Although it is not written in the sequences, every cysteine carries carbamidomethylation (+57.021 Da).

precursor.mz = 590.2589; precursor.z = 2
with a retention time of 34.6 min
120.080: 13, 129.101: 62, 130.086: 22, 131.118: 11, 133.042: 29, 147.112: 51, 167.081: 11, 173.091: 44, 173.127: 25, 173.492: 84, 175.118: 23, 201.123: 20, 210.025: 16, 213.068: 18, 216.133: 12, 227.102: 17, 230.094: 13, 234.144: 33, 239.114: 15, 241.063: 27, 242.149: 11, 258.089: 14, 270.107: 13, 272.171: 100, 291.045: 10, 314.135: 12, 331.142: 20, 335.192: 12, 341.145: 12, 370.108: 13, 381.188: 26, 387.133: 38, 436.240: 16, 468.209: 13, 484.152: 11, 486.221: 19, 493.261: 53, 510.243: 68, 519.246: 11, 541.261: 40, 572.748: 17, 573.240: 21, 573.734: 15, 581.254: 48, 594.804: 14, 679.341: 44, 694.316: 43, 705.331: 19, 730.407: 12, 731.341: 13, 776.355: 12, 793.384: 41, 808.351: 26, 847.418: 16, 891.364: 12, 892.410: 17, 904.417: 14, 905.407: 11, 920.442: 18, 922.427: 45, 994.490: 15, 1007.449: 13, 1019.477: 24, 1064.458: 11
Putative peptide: CPENWGTTSK
Est. probability: 0.99
Mods: only the fixed ones
Chemical formula: C49H74N14O18S
Explained intensity: 43%
Bonds covered: 9 of 9
Protein match: Macrophage mannose receptor 1 (Mrc1, Q61830)
Position in protein: 646-655
Neutral mass: 1178.503 Da
Order not shown by the fragments: none
Peak labels: y1 = 147.112, y2 = 234.144, y3 = 335.192, y4 = 436.240, y5 = 493.261, y6 = 679.341, y7 = 793.384, y8 = 922.427, y9 = 1019.477, y9^2+ = 510.243, b2 = 258.089, b3 = 387.133, y1-H2O = 129.101, y1-NH3 = 130.086, y2-H2O = 216.133, y7-NH3 = 776.355, y8-H2O = 904.417, y8-NH3 = 905.407, b4-NH3 = 484.152, a1 = 133.042, a2 = 230.094, precursor-H2O^2+ = 581.254, int(PEN) = 341.145
Probably co-isolated: HTAAPTDPTDGP (2+, m/z 590.27): y2 = 173.091, b2 = 239.114, b4 = 381.188, y5 = 486.221, b7 = 694.316, b9 = 892.410, b11 = 1064.458

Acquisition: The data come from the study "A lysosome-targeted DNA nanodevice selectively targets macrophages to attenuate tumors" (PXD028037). The sample material stems from Mus musculus. Protease for the digest: trypsin. Data were collected with HCD fragmentation on Orbitrap Fusion Lumos.